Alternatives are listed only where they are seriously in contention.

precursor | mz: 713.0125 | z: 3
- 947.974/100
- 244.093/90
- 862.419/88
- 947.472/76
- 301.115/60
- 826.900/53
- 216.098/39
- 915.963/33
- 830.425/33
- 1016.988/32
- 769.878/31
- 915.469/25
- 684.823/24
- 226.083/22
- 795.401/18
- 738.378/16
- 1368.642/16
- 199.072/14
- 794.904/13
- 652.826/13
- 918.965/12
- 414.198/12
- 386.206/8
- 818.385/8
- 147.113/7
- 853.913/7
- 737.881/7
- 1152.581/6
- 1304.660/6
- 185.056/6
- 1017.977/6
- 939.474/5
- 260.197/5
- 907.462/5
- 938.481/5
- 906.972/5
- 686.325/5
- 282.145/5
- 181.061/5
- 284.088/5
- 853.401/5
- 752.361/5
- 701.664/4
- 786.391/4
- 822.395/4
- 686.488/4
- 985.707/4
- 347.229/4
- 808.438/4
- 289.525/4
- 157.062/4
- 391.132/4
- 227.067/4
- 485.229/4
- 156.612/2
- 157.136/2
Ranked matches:
- NEGLANGLSESQESRM(+15.99)ASIK 0.99
Mods: oxidation on M16 | Molecular formula: C85H145N27O35S | Monoisotopic mass: 2136.0117 Da | Mass error: +1.9 ppm | Matched intensity: 80% | Protein: Zinc finger protein 608 (ZNF608, Q9ULD9) | Organism: Homo sapiens
Assigned peaks: 947.974 y18++ isotope; 244.093 b2; 862.419 y16++; 947.472 y18++; 301.115 b3; 826.900 y15++; 216.098 a2; 915.963 y18-CH4SO++ isotope; 769.878 y14++; 915.469 y18-CH4SO++; 684.823 y12++; 226.083 b2-H2O; 795.401 y15-CH4SO++ isotope; 1368.642 y12; 794.904 y15-CH4SO++; 652.826 y12-CH4SO++; 918.965 y17++; 414.198 b4; 386.206 a4; 818.385 y15-NH3++; 147.113 y1; 853.913 y16-NH3++; 737.881 y14-CH4SO++; 260.197 y2; 284.088 b3-NH3; 752.361 b8-NH3; 347.229 y3; 808.438 y7; 227.067 b2-NH3

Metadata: Derived from Homo sapiens. The sample: strain: U2OS; extract: His10-SUMO-2 conjugate purification (denaturing). Cleaved with trypsin. Fragmented using HCD.